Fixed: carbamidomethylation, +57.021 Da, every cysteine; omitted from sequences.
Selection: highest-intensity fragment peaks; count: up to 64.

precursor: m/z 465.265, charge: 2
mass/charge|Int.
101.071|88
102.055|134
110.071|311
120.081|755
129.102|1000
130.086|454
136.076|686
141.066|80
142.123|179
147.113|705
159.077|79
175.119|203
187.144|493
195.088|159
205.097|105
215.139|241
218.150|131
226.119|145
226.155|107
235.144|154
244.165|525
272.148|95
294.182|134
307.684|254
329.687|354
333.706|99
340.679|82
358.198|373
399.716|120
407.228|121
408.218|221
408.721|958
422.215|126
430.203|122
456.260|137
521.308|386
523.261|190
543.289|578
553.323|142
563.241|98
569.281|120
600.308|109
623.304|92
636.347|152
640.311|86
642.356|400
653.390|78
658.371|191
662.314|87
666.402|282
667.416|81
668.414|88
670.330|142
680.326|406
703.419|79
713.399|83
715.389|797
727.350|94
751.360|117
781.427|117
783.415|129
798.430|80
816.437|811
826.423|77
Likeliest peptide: ITGHGGLFK (confident, 99%)
Share of listed intensity explained: 60% | Backbone bonds with an ion: 7 of 8 | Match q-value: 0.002 | Neutral mass: 928.515 Da | Order not shown by the fragments: none
Marked peaks:
ion	m/z
immonium H	110.071
immonium F	120.081
y1-H2O	129.102
y1-NH3	130.086
internal-TG-H2O	141.066
y1	147.113
internal-TG	159.077
a2	187.144
internal-GH	195.088
b2	215.139
a3	244.165
y2	294.182
y6²⁺	329.687
y7²⁺	358.198
y8-H2O²⁺	399.716
y8²⁺	408.721
precursor-H2O²⁺	456.260
y5	521.308
b6	523.261
b7	636.347
y6	658.371
y7	715.389
b8	783.415
y8-H2O	798.430
y8	816.437

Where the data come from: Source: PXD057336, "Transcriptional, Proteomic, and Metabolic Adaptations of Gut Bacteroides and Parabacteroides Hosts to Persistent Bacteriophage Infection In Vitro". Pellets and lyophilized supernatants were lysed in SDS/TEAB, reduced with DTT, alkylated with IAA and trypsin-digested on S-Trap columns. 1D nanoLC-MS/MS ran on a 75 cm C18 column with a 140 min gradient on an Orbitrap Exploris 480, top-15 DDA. The protease here was trypsin. The peptide ions were fragmented by HCD; the mass spectrometer was Orbitrap Exploris 480.